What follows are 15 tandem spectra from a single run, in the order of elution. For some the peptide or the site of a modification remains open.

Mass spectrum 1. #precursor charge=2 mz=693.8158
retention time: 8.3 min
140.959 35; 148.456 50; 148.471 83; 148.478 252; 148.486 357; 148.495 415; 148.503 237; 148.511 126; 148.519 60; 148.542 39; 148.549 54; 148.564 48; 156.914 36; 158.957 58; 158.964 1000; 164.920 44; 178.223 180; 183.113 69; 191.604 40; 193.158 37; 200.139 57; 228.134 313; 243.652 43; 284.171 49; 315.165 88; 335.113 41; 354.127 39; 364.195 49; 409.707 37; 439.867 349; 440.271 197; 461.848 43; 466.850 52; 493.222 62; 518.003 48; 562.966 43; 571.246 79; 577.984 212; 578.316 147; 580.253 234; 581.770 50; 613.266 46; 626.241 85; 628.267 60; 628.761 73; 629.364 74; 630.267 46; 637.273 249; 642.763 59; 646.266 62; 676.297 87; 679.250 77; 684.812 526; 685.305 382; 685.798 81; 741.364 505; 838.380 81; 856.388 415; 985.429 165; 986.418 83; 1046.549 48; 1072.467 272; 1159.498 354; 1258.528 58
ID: LNSSEN(deam)GEDRHK
How sure: 99%
Formula: C54H87N19O24
Bond coverage: 8 of 11
Species: Mus musculus
Measured neutral mass: 1385.617 Da
Order not shown by the fragments: G7-D9, H11-K12
Peak labels: 200.139 a2 | 228.134 b2 | 284.171 y2 | 315.165 b3 | 440.271 y3 | 493.222 y8(2+) | 571.246 y10-18(2+) | 580.253 y10(2+) | 628.761 y11-17(2+) | 637.273 y11(2+) | 646.266 b6 | 684.812 precursor-18(2+) | 685.305 precursor-17(2+) | 741.364 y6 | 838.380 y7-18 | 856.388 y7 | 985.429 y8 | 1072.467 y9 | 1159.498 y10

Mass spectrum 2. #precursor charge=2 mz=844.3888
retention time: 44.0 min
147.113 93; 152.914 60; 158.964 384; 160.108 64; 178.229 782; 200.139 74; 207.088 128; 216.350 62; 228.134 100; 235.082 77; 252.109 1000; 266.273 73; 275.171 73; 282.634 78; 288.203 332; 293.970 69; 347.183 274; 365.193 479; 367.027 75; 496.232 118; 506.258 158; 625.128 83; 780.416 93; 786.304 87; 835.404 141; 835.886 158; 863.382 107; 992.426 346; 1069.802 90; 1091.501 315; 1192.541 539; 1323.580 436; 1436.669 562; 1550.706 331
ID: HNLMTVEQNN(deam)GSSQK
How sure: 90%
Alternative assignments: HNLMTVEQN(deam)NGSSQK [5%]
Formula: C67H110N22O27S
Bond coverage: 10 of 14
Measured neutral mass: 1686.763 Da
Order not shown by the fragments: Q8-N10, G11-S13
Peak labels for the first candidate: 147.113 y1 | 200.139 NL-28 internal | 228.134 NL internal | 235.082 b2-17 | 252.109 b2 | 275.171 y2 | 347.183 b3-18 | 365.193 b3 | 496.232 b4 | 506.258 y5 | 863.382 y8 | 992.426 y9 | 1091.501 y10 | 1192.541 y11 | 1323.580 y12 | 1436.669 y13 | 1550.706 y14

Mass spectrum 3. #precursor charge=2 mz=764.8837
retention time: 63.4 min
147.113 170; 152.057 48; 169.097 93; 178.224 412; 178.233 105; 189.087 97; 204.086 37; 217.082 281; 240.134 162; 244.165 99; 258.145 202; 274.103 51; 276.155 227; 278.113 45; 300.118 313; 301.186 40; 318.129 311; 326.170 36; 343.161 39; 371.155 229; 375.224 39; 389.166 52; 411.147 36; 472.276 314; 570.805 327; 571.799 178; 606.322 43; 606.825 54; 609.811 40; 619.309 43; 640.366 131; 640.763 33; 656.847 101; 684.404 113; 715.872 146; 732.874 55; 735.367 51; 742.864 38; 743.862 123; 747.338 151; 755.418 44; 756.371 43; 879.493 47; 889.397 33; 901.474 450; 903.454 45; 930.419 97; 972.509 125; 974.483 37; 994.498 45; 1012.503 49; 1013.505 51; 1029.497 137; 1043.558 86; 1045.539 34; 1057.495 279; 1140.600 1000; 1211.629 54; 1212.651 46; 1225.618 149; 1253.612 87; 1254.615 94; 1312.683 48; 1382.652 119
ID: no confident match
Measured neutral mass: 1527.753 Da

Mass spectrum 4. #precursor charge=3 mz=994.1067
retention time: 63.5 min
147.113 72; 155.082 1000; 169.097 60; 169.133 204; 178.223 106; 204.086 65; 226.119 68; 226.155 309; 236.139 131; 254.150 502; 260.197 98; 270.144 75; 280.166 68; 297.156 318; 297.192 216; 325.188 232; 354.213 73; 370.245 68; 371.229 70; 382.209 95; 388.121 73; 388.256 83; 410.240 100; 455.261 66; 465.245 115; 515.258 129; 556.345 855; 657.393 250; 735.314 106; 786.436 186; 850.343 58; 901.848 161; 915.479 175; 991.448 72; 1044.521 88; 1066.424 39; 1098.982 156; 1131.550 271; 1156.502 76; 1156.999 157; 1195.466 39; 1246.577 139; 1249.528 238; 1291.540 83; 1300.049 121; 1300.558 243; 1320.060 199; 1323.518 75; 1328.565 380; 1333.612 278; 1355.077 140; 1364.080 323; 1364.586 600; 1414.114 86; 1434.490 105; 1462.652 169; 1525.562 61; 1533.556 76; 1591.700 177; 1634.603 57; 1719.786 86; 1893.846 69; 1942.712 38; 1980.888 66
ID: GPVAGTGEDSESSSKEESDSEEETPAQIK
How sure: 99%
Formula: C119H190N32O57
Bond coverage: 23 of 28
Species: Mus musculus
Measured neutral mass: 2979.298 Da
Order not shown by the fragments: G1-P2, G7-E8, S10-E11, P25-A26
Peak labels: 147.113 y1 | 155.082 b2 | 169.097 PA internal | 226.155 a3 | 236.139 b3-18 | 254.150 b3 | 260.197 y2 | 270.144 TPA internal | 297.156 PAQ internal | 297.192 a4 | 325.188 b4 | 354.213 a5 | 370.245 y3-18 | 371.229 y3-17 | 382.209 b5 | 388.256 y3 | 410.240 PAQI internal | 465.245 b6-18 | 556.345 y5 | 657.393 y6 | 786.436 y7 | 915.479 y8 | 1044.521 y9 | 1098.982 y20(2+) | 1131.550 y10 | 1156.502 y21(2+) | 1156.999 y21(2+) 13C | 1246.577 y11 | 1249.528 y23(2+) | 1291.540 y24-17(2+) | 1300.049 y24(2+) | 1300.558 y24(2+) 13C | 1320.060 y25-17(2+) | 1328.565 y25(2+) | 1333.612 y12 | 1355.077 y26-18(2+) | 1364.080 y26(2+) | 1364.586 y26(2+) 13C | 1462.652 y13 | 1591.700 y14 | 1719.786 y15 | 1893.846 y17 | 1980.888 y18

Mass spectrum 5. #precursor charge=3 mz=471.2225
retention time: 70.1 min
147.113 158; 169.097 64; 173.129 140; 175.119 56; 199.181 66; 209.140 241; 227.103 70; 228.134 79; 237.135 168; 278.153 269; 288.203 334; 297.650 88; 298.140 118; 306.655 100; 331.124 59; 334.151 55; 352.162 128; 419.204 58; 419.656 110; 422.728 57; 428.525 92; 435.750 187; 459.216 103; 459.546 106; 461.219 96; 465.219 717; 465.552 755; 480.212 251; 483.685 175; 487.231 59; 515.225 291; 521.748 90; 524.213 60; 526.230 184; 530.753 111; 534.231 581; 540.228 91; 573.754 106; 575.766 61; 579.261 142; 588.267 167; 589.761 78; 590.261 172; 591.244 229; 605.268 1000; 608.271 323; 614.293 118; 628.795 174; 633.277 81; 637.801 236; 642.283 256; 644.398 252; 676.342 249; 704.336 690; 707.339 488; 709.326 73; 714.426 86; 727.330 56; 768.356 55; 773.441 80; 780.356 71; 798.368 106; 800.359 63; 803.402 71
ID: HVDYVADQIVSK and a calcium ion in place of two protons (+37.947 Da), position not fixed by the fragments
How sure: 90%
Species: Mus musculus
Measured neutral mass: 1410.646 Da
Peak labels: 147.113 y1 | 209.140 a2 | 237.135 b2 | 334.151 b3-18 | 352.162 b3 | 419.656 b7(2+) | 465.219 precursor-18(3+) | 465.552 precursor-17(3+) | 483.685 b8(2+) | 487.231 a4 | 515.225 b4 | 521.748 y9-18(2+) | 530.753 y9(2+) | 540.228 b9(2+) | 579.261 y10-18(2+) | 588.267 y10(2+) | 589.761 b10(2+) | 614.293 b5 | 628.795 y11-18(2+) | 633.277 b11(2+) | 637.801 y11(2+) | 709.326 y6-18 | 727.330 y6 | 780.356 y7-18 | 798.368 y7

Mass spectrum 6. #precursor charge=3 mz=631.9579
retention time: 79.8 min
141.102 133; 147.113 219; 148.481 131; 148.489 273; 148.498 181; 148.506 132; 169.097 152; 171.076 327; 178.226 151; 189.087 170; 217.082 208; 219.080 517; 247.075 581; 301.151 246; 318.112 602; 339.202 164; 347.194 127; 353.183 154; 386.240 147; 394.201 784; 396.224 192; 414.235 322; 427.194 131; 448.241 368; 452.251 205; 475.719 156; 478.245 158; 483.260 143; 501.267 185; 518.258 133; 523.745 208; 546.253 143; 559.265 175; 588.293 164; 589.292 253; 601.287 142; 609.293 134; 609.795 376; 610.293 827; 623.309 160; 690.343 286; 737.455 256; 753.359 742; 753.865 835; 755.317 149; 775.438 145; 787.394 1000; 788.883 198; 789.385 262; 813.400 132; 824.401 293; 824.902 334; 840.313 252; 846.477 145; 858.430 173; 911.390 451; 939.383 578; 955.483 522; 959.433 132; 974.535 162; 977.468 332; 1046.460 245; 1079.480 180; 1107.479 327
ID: no peptide assigned
Measured neutral mass: 1892.852 Da

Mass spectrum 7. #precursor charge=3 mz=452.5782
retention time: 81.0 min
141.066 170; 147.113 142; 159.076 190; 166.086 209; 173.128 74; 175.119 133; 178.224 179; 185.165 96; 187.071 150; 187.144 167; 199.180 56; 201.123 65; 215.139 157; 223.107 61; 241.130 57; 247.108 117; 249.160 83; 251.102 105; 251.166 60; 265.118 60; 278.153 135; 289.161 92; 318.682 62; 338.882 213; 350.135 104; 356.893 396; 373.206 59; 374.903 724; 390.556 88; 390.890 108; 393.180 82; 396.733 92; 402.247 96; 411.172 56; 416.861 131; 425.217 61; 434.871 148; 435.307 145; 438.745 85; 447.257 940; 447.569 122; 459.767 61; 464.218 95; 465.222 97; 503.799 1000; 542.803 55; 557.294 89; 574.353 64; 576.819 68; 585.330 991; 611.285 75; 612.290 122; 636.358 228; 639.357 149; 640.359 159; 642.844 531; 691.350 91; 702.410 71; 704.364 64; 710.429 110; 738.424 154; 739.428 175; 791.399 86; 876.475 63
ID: ADYLTRPHLGGR
How sure: 99%
Formula: C59H94N20O17
Bond coverage: 9 of 11
Species: Mus musculus
Measured neutral mass: 1354.713 Da
Order not shown by the fragments: P7-H8
Peak labels: 159.076 a2 | 175.119 y1 | 187.071 b2 | 187.144 LT-28 internal | 215.139 LT internal | 289.161 y3 | 318.682 y6(2+) | 350.135 b3 | 390.556 y10(3+) | 390.890 y10(3+) 13C | 396.733 y7(2+) | 402.247 y4 | 438.745 y8-17(2+) | 447.257 y8(2+) | 503.799 y9(2+) | 576.819 y10-17(2+) | 585.330 y10(2+) | 636.358 y6 | 642.844 y11(2+) | 876.475 y8-17

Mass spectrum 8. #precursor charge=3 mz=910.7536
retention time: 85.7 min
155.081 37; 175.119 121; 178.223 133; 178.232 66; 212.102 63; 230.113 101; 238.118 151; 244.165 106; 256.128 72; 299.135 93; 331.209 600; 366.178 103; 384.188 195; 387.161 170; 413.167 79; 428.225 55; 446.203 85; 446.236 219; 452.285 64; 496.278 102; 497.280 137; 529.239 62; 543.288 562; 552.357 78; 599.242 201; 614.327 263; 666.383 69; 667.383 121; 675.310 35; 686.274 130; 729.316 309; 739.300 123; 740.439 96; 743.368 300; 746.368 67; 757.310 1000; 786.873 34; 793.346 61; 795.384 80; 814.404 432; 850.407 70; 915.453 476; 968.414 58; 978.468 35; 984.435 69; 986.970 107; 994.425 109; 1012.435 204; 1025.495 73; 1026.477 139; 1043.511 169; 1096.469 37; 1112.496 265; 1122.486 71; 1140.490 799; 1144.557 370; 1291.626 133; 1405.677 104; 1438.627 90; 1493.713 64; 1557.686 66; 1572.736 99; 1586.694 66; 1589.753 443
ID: DRDPDSAPGTQPSNFTQTAEAPN(deam)GVR isolated at M+1
How sure: 90%
Formula: C112H173N35O45
Bond coverage: 18 of 25
Species: Mus musculus
Measured neutral mass: 2729.239 Da (M+1 peak)
Order not shown by the fragments: D1-D3, P4-D5, P8-T10, P12-S13, G24-V25
Peak labels: 155.081 PG internal | 175.119 y1 | 212.102 TQ-18 internal | 230.113 TQ internal | 238.118 SAP-18 internal | 256.128 SAP internal | 299.135 PSN internal | 331.209 y3 | 384.188 PGTQ internal | 387.161 b3 | 413.167 EAPN(deam) internal | 428.225 y4-18 | 446.203 PSNF internal | 446.236 y4 | 543.288 y5 | 599.242 b5 | 614.327 y6 | 675.310 PSNFTQ internal | 686.274 b6 | 729.316 a7 | 739.300 b7-18 | 743.368 y7 | 757.310 b7 | 786.873 y15-17(2+) | 793.346 b15(2+) | 795.384 y15(2+) | 814.404 y8 | 850.407 y16-18(2+) | 915.453 y9 | 984.435 a10 | 986.970 y19(2+) | 994.425 b10-18 | 1012.435 b10 | 1025.495 y10-18 | 1026.477 y10-17 | 1043.511 y10 | 1112.496 a11 | 1122.486 b11-18 | 1140.490 b11 | 1144.557 y11 | 1291.626 y12 | 1405.677 y13 | 1438.627 b14 | 1572.736 y15-17 | 1589.753 y15

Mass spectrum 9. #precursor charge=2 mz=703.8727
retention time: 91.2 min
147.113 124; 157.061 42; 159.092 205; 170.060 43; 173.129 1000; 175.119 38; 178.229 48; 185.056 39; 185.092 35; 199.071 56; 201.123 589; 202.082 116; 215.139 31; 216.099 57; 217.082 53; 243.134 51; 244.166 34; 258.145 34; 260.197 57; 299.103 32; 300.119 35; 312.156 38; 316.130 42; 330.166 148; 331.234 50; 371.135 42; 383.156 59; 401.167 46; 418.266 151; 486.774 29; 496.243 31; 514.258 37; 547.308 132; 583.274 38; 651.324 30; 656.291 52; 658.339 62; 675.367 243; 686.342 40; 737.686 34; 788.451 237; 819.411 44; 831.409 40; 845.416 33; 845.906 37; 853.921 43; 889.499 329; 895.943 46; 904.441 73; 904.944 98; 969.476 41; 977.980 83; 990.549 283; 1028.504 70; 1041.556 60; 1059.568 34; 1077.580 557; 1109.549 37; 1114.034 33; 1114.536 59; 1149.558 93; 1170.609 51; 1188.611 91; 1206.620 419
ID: SLESTTLQQ(deam)SALK
How sure: 99%
Formula: C59H103N15O24
Bond coverage: 11 of 12
Species: Mus musculus
Measured neutral mass: 1405.731 Da
Order not shown by the fragments: S1-L2
Peak labels: 147.113 y1 | 173.129 a2 | 199.071 ES-18 internal | 201.123 b2 | 215.139 TL internal | 217.082 ES internal | 243.134 LE internal | 260.197 y2 | 312.156 b3-18 | 330.166 b3 | 331.234 y3 | 418.266 y4 | 486.774 y9-18(2+) | 547.308 y5 | 658.339 y6-17 | 675.367 y6 | 788.451 y7 | 889.499 y8 | 990.549 y9 | 1059.568 y10-18 | 1077.580 y10 | 1188.611 y11-18 | 1206.620 y11

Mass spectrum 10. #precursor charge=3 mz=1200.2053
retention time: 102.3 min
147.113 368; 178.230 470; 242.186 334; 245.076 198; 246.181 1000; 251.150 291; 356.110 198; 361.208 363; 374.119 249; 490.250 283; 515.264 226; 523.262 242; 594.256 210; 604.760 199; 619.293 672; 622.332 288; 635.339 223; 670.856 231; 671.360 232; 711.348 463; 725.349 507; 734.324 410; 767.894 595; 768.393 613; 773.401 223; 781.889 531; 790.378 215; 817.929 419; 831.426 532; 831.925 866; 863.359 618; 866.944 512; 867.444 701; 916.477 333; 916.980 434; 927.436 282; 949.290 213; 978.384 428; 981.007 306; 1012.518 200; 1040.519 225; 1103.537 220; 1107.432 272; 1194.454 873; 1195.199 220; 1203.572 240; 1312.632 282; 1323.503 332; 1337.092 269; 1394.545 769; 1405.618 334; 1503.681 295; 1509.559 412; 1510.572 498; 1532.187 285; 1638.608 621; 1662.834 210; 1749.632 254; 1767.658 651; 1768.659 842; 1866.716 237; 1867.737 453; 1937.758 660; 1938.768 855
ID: LKC(triox)GSGPVHISGQHLVAVEEDAESEDEDEEDVK
How sure: 85%
Formula: C147H232N40O63S
Bond coverage: 25 of 32
Species: Mus musculus
Measured neutral mass: 3597.594 Da
Order not shown by the fragments: L1-K2, C3-G6, P7-V8, S11-Q13
Peak labels: 147.113 y1 | 242.186 b2 | 245.076 ED internal | 246.181 y2 | 251.150 HI internal | 356.110 EED-18 internal | 361.208 y3 | 374.119 EED internal | 490.250 y4 | 594.256 b6 | 619.293 y5 | 725.349 b14(2+) | 734.324 y6 | 781.889 b15(2+) | 790.378 b8 | 831.426 b16(2+) | 831.925 b16(2+) 13C | 863.359 y7 | 866.944 b17(2+) | 867.444 b17(2+) 13C | 916.477 b18(2+) | 916.980 b18(2+) 13C | 927.436 b9 | 978.384 y8 | 981.007 b19(2+) | 1012.518 a10 | 1040.519 b10 | 1107.432 y9 | 1194.454 y10 | 1312.632 b13 | 1323.503 y11 | 1394.545 y12 | 1509.559 y13 | 1510.572 y13 13C | 1638.608 y14 | 1749.632 y15-18 | 1767.658 y15 | 1768.659 y15 13C | 1866.716 y16 | 1937.758 y17 | 1938.768 y17 13C

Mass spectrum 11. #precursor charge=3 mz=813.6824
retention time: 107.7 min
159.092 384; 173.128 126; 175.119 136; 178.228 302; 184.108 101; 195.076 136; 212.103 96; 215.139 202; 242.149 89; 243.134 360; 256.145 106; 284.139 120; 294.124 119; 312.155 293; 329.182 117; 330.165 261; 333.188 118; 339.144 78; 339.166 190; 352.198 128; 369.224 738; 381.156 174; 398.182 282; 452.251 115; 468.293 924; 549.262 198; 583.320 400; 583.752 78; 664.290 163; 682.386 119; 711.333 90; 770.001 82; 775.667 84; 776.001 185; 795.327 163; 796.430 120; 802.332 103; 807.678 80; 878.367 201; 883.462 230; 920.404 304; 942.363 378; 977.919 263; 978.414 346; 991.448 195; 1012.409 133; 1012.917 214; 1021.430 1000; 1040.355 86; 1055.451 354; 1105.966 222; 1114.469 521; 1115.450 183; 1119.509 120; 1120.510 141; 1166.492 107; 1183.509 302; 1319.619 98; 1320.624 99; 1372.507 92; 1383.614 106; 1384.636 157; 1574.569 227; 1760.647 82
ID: NPWSDSESDVSSNESNVDVPPR plus a sodium ion in place of a proton (+21.982 Da), site not determined
How sure: 90%
Species: Mus musculus
Measured neutral mass: 2438.025 Da
Peak labels: 159.092 immonium W | 175.119 y1 | 184.108 a2 | 195.076 b2-17 | 212.103 b2 | 256.145 PW-28 internal | 284.139 PW internal | 312.155 DVP internal | 333.188 y6-17(2+) | 352.198 y3-17 | 369.224 y3 | 381.156 b3-17 | 398.182 b3 | 468.293 y4 | 583.320 y5 | 682.386 y6 | 775.667 y21(3+) | 776.001 y21(3+) 13C | 796.430 y7 | 807.678 precursor-18(3+) | 883.462 y8 | 920.404 y17(2+) | 977.919 y18(2+) | 978.414 y18(2+) 13C | 1012.917 y19-17(2+) | 1021.430 y19(2+) | 1040.355 b9 | 1105.966 y20-17(2+) | 1114.469 y20(2+)

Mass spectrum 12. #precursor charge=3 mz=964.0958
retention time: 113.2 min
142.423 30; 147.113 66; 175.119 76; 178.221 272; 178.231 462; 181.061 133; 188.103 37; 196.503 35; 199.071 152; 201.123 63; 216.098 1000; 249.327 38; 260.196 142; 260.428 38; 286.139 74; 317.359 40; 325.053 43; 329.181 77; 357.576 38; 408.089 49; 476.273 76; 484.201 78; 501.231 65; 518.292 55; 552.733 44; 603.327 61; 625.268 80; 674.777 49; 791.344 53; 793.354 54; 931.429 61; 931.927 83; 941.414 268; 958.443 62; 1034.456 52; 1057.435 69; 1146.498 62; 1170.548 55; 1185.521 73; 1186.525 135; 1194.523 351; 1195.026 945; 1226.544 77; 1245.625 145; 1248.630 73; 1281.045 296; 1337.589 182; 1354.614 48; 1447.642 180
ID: SQLGDPSSSDRYPGSQGLDSSAAC(mmts)SEIK isolated at M+2
How sure: 80%
Alternative assignments: SQLGDPSSSDRYPGSQ(deam)GLDSSAAC(mmts)SEIK isolated at M+1 [10%]
Species: Mus musculus
Measured neutral mass: 2889.266 Da (M+2 peak)
Peak labels for the first candidate: 147.113 y1 | 188.103 a2 | 199.071 b2-17 | 216.098 b2 | 260.196 y2 | 286.139 LGD internal | 329.181 b3 | 476.273 y4 | 484.201 b5-17 | 501.231 b5 | 625.268 y5 | 941.414 y9 | 1185.521 y23-18(2+) | 1194.523 y23(2+) | 1195.026 y23(2+) 13C | 1226.544 y12 | 1447.642 b14

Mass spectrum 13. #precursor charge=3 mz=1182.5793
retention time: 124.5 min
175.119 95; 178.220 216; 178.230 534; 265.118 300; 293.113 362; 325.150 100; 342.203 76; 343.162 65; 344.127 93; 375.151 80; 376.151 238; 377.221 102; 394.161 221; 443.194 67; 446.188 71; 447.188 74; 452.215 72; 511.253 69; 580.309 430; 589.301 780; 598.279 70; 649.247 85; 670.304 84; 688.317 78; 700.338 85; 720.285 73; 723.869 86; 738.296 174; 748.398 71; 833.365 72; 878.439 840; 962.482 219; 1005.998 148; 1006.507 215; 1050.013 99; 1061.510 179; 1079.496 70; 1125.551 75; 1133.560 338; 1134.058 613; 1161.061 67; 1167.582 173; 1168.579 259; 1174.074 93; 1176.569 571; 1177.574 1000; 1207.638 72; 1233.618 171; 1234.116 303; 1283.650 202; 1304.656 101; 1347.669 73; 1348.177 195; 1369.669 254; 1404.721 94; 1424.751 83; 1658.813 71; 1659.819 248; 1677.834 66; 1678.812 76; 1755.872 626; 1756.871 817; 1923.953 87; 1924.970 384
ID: YETASDAIEVISPASSPAPPQEKPQAYQPDMVK isolated at M+1
How sure: 90%
Formula: C156H242N38O54S
Bond coverage: 15 of 32
Species: Mus musculus
Measured neutral mass: 3544.716 Da (M+1 peak)
Order not shown by the fragments: Y1-E2, A4-A7, E9-V10, I11-S12, P13-S15, P17-A18, P20-E22, Q25-Q28, P29-D30, M31-K33
Peak labels: 265.118 a2 | 293.113 b2 | 342.203 IEV internal | 343.162 SPAS internal | 344.127 PDM internal | 375.151 TASD internal | 376.151 b3-18 | 377.221 y3 | 394.161 b3 | 443.194 PDMV internal | 447.188 b4-18 | 452.215 PPQE internal | 511.253 PASSPA internal | 580.309 PPQEK internal | 589.301 y5 | 649.247 b6-18 | 700.338 y6-17 | 720.285 b7-18 | 738.296 b7 | 833.365 b8-18 | 878.439 y15(2+) | 962.482 y17(2+) | 1005.998 y18(2+) | 1006.507 y18(2+) 13C | 1061.510 y9-18 | 1079.496 b10 | 1133.560 y21(2+) | 1134.058 y21(2+) 13C | 1176.569 y10 | 1177.574 y10 13C | 1233.618 b24(2+) | 1234.116 b24(2+) 13C | 1304.656 y11 | 1347.669 y25(2+) | 1348.177 y25(2+) 13C | 1658.813 y14 | 1659.819 y14 13C | 1755.872 y15 | 1756.871 y15 13C | 1923.953 y17 | 1924.970 y17 13C

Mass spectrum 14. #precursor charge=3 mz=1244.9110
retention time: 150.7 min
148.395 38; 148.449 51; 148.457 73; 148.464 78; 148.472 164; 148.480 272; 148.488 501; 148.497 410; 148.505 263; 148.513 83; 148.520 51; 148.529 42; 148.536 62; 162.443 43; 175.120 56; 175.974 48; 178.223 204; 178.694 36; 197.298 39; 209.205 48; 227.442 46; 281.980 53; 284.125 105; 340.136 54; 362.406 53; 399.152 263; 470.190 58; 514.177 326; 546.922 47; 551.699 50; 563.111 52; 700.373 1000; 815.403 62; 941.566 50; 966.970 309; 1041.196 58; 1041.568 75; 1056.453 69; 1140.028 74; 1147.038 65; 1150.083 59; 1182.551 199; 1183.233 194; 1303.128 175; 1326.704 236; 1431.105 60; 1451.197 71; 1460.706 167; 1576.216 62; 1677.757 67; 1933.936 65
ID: ADPGEDDLGGTVDIVESEPENEHGVELLDPNNSIR isolated at M+1
How sure: 90%
Formula: C155H243N43O64
Bond coverage: 10 of 34
Species: Mus musculus
Measured neutral mass: 3731.711 Da (M+1 peak)
Order not shown by the fragments: A1-D2, G4-E5, D6-V12, D13-E18, P19-H23, G24-E26, P30-I34
Peak labels: 175.120 y1 | 284.125 b3 | 399.152 DPGE internal | 470.190 b5 | 514.177 PGEDD internal | 700.373 y6 | 815.403 y7 | 966.970 y17(2+) | 1041.568 y9 | 1182.551 y33(3+) | 1303.128 y23(2+) | 1326.704 y12 | 1451.197 y27-18(2+)

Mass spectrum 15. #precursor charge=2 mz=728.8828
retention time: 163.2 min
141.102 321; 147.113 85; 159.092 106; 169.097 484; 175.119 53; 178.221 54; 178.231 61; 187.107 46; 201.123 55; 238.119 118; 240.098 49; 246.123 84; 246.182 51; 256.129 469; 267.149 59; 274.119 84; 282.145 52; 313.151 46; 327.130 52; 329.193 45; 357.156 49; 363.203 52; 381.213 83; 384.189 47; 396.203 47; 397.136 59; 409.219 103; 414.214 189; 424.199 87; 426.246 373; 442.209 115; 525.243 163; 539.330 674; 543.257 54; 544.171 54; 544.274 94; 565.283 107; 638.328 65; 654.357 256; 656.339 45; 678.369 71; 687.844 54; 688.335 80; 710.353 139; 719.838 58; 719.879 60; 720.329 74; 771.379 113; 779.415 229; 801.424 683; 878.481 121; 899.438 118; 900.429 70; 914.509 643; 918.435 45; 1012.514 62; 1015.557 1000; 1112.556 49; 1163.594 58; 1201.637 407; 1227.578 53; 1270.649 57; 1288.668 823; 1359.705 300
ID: PASWTLFDLPGPR
How sure: 99%
Formula: C69H101N17O18
Bond coverage: 11 of 12
Species: Mus musculus
Measured neutral mass: 1455.751 Da
Order not shown by the fragments: G11-P12
Peak labels: 141.102 a2 | 159.092 immonium W | 169.097 b2 | 175.119 y1 | 238.119 b3-18 | 246.123 SW-28 internal | 256.129 b3 | 274.119 SW internal | 329.193 y3 | 409.219 y4-17 | 414.214 a4 | 424.199 b4-18 | 426.246 y4 | 442.209 b4 | 525.243 b5-18 | 539.330 y5 | 543.257 b5 | 638.328 b6-18 | 654.357 y6 | 656.339 b6 | 719.879 precursor-18(2+) | 801.424 y7 | 900.429 b8-18 | 914.509 y8 | 918.435 b8 | 1015.557 y9 | 1201.637 y10 | 1270.649 y11-18 | 1288.668 y11 | 1359.705 y12

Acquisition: The sample comes from Mus musculus. The proteins had been digested by trypsin. Which fragmentation method? HCD.